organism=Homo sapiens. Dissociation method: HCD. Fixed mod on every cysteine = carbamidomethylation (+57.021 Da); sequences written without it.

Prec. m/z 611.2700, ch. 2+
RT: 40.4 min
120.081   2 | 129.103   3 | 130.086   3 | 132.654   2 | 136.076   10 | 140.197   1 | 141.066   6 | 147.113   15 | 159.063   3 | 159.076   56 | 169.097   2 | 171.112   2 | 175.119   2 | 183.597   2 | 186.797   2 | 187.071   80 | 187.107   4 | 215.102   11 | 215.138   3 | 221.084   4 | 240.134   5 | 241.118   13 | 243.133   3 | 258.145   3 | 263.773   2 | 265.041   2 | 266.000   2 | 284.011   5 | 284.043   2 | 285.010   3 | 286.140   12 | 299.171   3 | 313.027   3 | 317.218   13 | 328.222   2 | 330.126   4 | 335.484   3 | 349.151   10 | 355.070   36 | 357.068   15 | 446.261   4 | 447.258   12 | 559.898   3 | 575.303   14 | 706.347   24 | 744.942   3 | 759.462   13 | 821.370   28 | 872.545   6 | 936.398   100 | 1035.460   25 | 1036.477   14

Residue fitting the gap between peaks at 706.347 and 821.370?
The distance between the peaks is 115.023, which fits the residue mass of aspartate (D), 115.027.

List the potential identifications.
* DAVDDMEEGLK [0.99]

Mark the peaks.
- 129.103: y1-H2O
- 130.086: y1-NH3
- 147.113: y1
- 159.076: a2
- 171.112: int AV
- 187.071: b2
- 187.107: int VD-CO
- 215.102: int VD
- 258.145: a3
- 286.140: b3
- 317.218: y3
- 446.261: y4
- 575.303: y5
- 706.347: y6
- 821.370: y7
- 936.398: y8
- 1035.460: y9

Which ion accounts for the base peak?
The m/z 936.398 peak is y8, meaning the last 8 residues (DDMEEGLK), charge 1+.

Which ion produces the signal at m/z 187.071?
m/z: 187.071 | Ion: b2 | Description: the first 2 residues (DA), charge 1+

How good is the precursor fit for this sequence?
Theory gives m/z 611.2688; the error is then +1.9 ppm.

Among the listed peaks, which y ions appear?
y1, y3, y4, y5, y6, y7, y8 and y9.